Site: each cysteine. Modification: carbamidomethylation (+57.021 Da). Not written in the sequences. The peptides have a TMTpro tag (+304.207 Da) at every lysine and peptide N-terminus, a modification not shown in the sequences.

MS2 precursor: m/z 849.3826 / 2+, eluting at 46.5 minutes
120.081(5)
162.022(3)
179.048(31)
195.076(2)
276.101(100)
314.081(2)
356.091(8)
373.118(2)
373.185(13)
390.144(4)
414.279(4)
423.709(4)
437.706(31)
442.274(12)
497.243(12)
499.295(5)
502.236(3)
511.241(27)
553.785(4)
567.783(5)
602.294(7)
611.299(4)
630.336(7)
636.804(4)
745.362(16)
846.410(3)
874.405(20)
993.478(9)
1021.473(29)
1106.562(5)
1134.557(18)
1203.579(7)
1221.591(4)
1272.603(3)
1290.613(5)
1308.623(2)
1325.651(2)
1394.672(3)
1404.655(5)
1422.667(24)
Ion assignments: {"y1 +C": 179.048, "y2 +P": 276.101, "y3 +N": 390.144, "b1 +H": 442.274, "b2 +G": 499.295, "b3 +M": 630.336, "b4 +D": 745.362, "b5 +E": 874.405, "b6 +F": 1021.473, "b6^2+": 511.241, "b7 +I": 1134.557, "b7^2+": 567.783, "b8 +S": 1221.591, "b8^2+": 611.299, "b9 +S": 1308.623, "b10 +N": 1422.667, "y3-17": 373.118, "b6-18^2+": 502.236, "b8-18": 1203.579, "b8-18^2+": 602.294, "b9-18": 1290.613, "b10-18": 1404.655, "a1": 414.279, "a5": 846.410, "a6": 993.478, "a7": 1106.562, "a10": 1394.672, "immonium F": 120.081}
Call: HGMDEFISSNPC (almost certain)
PTMs: only the fixed ones
Elemental formula: C65[13C]7H109N17[15N]2O24S2
Mass error: -0.2 ppm
From protein: Calcium-dependent secretion activator 1 (Cadps, Q80TJ1)
Residues: 665-676
Taxon: Mus musculus
Precursor neutral mass: 1696.751 Da
Peptide ends: one end was not made by the enzyme
Residues whose order the peaks leave open: none

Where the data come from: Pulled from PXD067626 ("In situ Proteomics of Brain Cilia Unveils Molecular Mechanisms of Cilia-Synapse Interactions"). organism=Mus musculus. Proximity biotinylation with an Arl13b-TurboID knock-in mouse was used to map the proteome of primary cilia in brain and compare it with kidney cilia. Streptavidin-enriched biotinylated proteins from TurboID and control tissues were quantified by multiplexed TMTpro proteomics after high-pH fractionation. The sample: extract: streptavidin-enriched biotinylated proteins; fraction: fraction 4. Digestion protease: trypsin. Tandem mass spectra were obtained by HCD.